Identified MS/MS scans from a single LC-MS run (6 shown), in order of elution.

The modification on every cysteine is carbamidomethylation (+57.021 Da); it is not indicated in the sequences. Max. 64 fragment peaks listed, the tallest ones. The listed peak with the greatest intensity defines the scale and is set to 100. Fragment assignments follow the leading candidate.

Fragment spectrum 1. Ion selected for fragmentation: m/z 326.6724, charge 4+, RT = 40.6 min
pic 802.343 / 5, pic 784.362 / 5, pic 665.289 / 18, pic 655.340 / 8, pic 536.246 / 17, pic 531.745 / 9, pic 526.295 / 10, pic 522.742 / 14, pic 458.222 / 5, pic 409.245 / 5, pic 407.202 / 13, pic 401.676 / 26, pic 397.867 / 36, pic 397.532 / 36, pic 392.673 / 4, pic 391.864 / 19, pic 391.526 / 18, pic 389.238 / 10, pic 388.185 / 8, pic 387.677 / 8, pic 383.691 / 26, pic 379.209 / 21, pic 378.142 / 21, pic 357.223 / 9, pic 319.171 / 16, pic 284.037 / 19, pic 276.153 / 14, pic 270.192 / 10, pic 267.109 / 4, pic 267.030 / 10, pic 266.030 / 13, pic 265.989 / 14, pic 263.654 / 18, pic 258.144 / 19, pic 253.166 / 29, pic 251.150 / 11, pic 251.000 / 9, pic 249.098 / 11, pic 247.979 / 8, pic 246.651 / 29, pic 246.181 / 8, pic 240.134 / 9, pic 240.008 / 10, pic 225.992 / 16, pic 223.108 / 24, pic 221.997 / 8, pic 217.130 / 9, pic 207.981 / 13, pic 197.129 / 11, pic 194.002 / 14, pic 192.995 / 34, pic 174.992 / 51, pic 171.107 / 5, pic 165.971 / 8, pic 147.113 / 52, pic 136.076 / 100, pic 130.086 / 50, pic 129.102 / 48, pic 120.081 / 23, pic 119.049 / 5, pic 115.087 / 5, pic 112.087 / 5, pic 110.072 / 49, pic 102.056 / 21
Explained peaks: y1 (147.113), y2 (276.153), y3 (389.238), y4 (526.295), y4(2+) (263.654), y5 (655.340), y9(3+) (397.532), b2 (270.192), b3 (357.223), b7(2+) (458.222), y1-18 (129.102), y1-17 (130.086), y2-18 (258.144), y5-18(2+) (319.171), y6-18(2+) (383.691), b2-17 (253.166), internal-RSY (407.202), internal-RSYE (536.246), imm(E) (102.056), imm(H) (110.072), imm(R-17) (112.087), imm(Y) (136.076), y9(3+) isotope (397.867)
Rank 1: IRSYEEHLEK (confident)
Chemical formula: C57H90N16O19

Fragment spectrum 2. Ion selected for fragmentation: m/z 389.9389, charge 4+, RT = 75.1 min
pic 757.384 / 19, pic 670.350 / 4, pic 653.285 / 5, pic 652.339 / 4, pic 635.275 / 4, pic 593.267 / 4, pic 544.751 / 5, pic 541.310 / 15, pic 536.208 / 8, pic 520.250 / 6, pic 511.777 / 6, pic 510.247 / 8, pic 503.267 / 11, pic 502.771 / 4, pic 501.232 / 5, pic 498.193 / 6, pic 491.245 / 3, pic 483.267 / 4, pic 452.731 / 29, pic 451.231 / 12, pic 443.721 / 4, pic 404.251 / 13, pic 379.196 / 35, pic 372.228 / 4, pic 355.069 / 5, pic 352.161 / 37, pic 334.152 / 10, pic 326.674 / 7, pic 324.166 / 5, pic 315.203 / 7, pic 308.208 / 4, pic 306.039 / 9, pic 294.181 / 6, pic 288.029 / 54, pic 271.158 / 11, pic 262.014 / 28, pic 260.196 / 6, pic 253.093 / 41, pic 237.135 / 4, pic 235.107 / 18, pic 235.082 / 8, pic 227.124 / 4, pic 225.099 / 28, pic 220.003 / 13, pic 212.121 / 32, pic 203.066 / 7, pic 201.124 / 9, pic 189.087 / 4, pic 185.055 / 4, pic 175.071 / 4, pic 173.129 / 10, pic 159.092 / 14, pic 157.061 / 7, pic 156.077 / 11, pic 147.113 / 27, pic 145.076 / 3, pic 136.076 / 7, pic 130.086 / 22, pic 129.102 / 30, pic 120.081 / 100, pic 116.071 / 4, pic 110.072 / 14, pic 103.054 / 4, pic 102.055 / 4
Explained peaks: y1 (147.113), y2 (260.196), y4 (404.251), y5 (541.310), y5(2+) (271.158), y6 (670.350), y7 (757.384), y7(2+) (379.196), y8(2+) (452.731), y9(2+) (510.247), b2 (253.093), b3 (352.161), b4 (451.231), b6 (653.285), y1-18 (129.102), y1-17 (130.086), y6-18 (652.339), y6-18(2+) (326.674), y8-18(2+) (443.721), y9-18(2+) (501.232), y10-18(2+) (544.751), b2-18 (235.082), b3-18 (334.152), b5-18 (520.250), b6-18 (635.275), a2 (225.099), a3 (324.166), internal-SL-28 (173.129), internal-SD-28 (175.071), internal-SD-18 (185.055), internal-SL (201.124), internal-SD (203.066), internal-FS (235.107), internal-HV (237.135), imm(E) (102.055), imm(H) (110.072), imm(F) (120.081)
Rank 1: DHVVSDFSEHGSLK (confident)
Chemical formula: C67H101N19O24

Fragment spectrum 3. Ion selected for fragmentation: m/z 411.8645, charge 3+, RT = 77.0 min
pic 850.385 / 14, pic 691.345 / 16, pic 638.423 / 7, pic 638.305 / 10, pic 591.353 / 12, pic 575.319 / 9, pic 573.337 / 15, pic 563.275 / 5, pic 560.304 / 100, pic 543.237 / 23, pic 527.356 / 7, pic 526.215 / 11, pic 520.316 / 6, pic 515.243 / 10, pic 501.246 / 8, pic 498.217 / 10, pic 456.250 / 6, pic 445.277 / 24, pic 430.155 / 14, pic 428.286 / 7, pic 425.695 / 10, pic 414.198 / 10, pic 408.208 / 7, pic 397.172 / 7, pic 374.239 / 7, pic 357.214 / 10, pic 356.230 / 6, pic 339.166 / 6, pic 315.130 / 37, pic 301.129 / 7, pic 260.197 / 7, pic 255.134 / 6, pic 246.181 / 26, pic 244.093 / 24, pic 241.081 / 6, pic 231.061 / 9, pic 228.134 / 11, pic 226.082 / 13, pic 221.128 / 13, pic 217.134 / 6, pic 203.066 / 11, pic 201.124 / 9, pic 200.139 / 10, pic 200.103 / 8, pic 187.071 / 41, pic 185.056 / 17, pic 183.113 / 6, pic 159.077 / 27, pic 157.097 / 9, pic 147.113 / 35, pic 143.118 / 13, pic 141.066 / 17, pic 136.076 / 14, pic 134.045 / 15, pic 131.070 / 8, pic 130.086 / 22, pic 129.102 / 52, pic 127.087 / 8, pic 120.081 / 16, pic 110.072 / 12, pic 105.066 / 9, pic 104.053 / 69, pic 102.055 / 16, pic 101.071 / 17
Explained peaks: y1 (147.113), y2 (246.181), y3 (374.239), y4 (445.277), y5 (560.304), y6 (691.345), b2 (187.071), b4 (430.155), b5 (543.237), y1-18 (129.102), y1-17 (130.086), y3-18 (356.230), y3-17 (357.214), b5-17 (526.215), a2 (159.077), a5 (515.243), internal-AQ (200.103), internal-NL-28 (200.139), internal-EN-18 (226.082), internal-NL (228.134), internal-EN (244.093), internal-DAQ (315.130), internal-DAQV (414.198), imm(Q) (101.071), imm(E) (102.055), imm(M) (104.053)
Rank 1: GEENLMDAQVK (confident)
Chemical formula: C50H84N14O20S

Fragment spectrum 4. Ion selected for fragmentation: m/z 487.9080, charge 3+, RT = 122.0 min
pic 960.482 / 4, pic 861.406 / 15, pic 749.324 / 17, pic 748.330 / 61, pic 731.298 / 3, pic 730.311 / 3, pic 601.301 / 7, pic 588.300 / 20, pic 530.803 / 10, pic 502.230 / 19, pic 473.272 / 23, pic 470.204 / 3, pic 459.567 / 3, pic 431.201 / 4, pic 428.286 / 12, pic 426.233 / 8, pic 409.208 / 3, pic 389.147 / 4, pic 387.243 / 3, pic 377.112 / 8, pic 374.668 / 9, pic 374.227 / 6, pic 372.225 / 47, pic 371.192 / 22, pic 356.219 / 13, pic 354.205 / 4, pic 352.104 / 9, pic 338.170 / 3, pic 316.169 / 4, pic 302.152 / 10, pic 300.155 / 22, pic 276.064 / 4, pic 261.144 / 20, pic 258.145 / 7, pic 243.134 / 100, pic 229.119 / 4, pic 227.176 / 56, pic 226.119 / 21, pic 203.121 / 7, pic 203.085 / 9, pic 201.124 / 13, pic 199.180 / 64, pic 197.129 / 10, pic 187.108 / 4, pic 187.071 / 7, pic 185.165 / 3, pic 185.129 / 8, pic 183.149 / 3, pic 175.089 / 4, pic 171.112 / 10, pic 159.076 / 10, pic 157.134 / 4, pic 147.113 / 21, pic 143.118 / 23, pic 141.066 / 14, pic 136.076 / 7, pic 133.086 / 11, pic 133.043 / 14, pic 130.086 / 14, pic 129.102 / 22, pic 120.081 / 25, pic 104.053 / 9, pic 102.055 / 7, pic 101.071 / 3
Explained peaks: y1 (147.113), y3 (372.225), y4 (473.272), y5 (588.300), y6 (748.330), y6(2+) (374.668), y7 (861.406), y8 (960.482), b2 (187.071), b3 (300.155), b4 (371.192), b5 (502.230), b6 (601.301), y1-18 (129.102), y1-17 (130.086), y2-17 (258.145), y6-18 (730.311), y6-17 (731.298), a2 (159.076), internal-AMV (302.152), internal-IAM (316.169), internal-CDT (377.112), internal-ICD (389.147), imm(Q) (101.071), imm(M) (104.053), imm(C(cam)) (133.043)
Rank 1: ADIAMVICDTPQK (confident)
Chemical formula: C61H104N16O21S2

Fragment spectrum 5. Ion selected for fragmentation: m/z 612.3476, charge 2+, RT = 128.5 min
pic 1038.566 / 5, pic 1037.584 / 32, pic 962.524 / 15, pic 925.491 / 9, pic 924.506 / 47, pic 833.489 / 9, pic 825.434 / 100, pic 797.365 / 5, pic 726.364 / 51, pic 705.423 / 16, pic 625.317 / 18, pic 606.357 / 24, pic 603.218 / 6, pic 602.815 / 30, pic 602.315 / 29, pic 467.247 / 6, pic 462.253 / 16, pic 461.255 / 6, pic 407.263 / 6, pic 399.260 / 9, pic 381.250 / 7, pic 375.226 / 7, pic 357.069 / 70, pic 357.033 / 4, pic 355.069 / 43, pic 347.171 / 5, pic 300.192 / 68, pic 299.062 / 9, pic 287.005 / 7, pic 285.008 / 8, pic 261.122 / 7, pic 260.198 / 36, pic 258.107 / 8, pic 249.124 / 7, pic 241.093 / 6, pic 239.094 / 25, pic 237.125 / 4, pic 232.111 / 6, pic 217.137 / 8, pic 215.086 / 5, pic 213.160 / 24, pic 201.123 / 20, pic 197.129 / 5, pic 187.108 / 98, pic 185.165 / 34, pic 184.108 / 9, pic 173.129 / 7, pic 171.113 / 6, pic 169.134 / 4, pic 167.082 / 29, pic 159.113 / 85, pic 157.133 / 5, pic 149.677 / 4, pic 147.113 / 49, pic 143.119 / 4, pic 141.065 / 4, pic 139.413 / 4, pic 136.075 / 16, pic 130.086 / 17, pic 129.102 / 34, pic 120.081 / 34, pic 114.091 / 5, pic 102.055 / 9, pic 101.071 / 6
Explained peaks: y1 (147.113), y2 (260.198), y3 (375.226), y4 (462.253), y5 (625.317), y6 (726.364), y7 (825.434), y8 (924.506), y9 (1037.584), b2 (187.108), b3 (300.192), b4 (399.260), y1-18 (129.102), y1-17 (130.086), b4-18 (381.250), a2 (159.113), internal-VT-28 (173.129), internal-VL-28 (185.165), internal-VT (201.123), internal-VL (213.160), imm(Y) (136.075)
Rank 1: SVLVVTYSDLK (confident)
Chemical formula: C56H94N12O18

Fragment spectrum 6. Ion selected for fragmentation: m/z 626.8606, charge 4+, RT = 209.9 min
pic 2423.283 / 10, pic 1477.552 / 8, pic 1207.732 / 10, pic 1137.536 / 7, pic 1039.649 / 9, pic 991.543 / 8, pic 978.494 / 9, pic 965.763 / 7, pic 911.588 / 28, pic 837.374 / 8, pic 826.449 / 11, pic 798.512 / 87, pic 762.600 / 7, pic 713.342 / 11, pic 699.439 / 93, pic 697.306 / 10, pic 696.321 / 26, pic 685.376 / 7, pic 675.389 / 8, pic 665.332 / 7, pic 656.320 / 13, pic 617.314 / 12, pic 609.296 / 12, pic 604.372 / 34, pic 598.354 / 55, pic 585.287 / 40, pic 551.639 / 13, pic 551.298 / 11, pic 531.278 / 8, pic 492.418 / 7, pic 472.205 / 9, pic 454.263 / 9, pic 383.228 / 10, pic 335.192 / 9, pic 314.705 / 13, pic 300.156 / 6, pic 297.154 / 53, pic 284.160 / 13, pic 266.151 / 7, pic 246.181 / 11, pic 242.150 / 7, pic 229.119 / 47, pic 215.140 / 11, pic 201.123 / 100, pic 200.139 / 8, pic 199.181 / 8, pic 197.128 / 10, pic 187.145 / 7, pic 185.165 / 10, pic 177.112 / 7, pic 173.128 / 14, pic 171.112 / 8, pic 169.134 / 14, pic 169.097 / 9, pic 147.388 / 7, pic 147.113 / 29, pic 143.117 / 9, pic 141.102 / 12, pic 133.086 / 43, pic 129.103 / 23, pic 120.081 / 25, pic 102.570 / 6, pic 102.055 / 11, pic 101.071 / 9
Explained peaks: y1 (147.113), y2 (246.181), y3(2+) (173.128), y6(2+) (314.705), y7 (699.439), y8 (798.512), y9 (911.588), y10 (1039.649), y12 (1207.732), y12(2+) (604.372), b2 (229.119), b4 (472.205), b5 (585.287), b6 (656.320), b7 (713.342), y1-18 (129.103), b7-17 (696.321), b10-18 (978.494), a2 (201.123), internal-PA-28 (141.102), internal-VA-28 (143.117), internal-PA (169.097), internal-PV-28 (169.134), internal-VA (171.112), internal-PV (197.128), internal-QL (242.150), internal-PVS-18 (266.151), internal-PVS (284.160), internal-PAQ (297.154), internal-PSVV (383.228), imm(Q) (101.071), imm(E) (102.055)
Rank 1: DLENLAGPVSLSTPAQLVAPSVVVK (probable)
Chemical formula: C112H190N28O36

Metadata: Origin (species): Homo sapiens. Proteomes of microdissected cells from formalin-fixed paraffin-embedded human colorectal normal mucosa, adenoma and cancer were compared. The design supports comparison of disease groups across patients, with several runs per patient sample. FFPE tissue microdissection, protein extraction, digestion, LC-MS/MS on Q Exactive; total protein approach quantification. Conditions of this sample: material: colorectal tissue, microdissected cells (FFPE); clinical group: cancer. Enzyme: trypsin. Fragmented using HCD.